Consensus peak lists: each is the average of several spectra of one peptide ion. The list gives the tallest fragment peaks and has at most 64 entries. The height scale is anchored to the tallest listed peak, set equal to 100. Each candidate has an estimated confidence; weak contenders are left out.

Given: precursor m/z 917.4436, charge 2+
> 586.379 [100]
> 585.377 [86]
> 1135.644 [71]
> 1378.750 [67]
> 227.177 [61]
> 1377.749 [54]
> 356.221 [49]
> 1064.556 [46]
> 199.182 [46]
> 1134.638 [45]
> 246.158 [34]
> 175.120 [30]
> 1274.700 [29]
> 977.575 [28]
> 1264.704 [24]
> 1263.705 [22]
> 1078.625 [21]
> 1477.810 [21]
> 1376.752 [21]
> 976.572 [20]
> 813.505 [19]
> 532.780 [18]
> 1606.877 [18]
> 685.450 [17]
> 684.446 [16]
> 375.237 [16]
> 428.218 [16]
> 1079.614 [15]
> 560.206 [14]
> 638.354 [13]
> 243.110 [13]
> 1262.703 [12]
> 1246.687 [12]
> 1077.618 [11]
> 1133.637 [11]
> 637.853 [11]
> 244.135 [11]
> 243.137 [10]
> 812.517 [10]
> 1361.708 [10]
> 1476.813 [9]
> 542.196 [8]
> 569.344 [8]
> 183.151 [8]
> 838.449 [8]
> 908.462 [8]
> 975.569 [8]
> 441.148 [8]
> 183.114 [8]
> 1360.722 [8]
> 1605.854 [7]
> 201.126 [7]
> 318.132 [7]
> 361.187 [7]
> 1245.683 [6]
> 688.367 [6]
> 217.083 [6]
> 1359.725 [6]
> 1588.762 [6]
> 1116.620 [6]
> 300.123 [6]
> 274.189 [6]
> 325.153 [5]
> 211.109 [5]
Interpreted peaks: y1 +R = 175.12 | y2 +A = 246.16 | y3 +D = 361.19 | y7 = 838.45 | y9 +PE = 1064.56 | y9++ = 532.78 | y11 +PL = 1274.70 | y11++ = 637.85 | y12++ +T = 688.37 | b5 = 560.21 | b14 = 1588.76 | y5-H2O = 569.34 | b4-H2O = 441.15 | b5-H2O = 542.20 | p-H2O++ = 908.46 | y11++ iso1 = 638.35
Best match: Q[-17.0265]MSETPLPENHLLDAR
P(correct): 0.90
Elemental formula: C78H124N22O27S; From protein: Uncharacterized protein YihM (yihM, P32134); Residues: 279-294

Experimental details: Organism(s): Escherichia coli. Tandem mass spectra were obtained by HCD.